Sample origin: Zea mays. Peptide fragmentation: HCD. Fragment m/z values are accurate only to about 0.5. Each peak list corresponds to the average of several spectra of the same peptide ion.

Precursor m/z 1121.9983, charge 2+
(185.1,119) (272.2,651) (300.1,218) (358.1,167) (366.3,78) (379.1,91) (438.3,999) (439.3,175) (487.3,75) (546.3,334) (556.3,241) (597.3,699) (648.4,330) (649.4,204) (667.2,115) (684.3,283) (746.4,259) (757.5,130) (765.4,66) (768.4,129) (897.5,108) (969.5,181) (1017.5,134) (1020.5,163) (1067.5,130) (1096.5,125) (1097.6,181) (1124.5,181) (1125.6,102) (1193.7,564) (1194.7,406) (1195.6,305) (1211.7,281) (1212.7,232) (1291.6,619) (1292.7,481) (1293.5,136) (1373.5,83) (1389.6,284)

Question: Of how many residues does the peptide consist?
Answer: Number of residues: 21.

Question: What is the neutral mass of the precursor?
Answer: Evaluating 2 × (m/z − 1.00728) gives 2241.982 Da.

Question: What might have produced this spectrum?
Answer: AVSPDQQQPPAGPGS[+79.9663]PLPS[+79.9663]PR (0.99)

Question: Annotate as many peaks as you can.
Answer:
| m/z | ion |
|---|---|
| 272.2 | y2 |
| 438.3 | y4-H3PO4 |
| 439.3 | y3 |
| 648.4 | y6-H3PO4 |
| 649.4 | y5 |
| 746.4 | y6 |
| 969.5 | y9-H3PO4 |
| 1020.5 | a10 |
| 1067.5 | y9 |
| 1097.6 | y11-H3PO4 |
| 1124.5 | y10 |
| 1125.6 | y10+i |
| 1195.6 | y11 |
| 1291.6 | y13-H3PO4 |
| 1389.6 | y13 |

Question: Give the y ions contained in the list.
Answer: y2, y3, y5, y6, y9, y10, y11 and y13.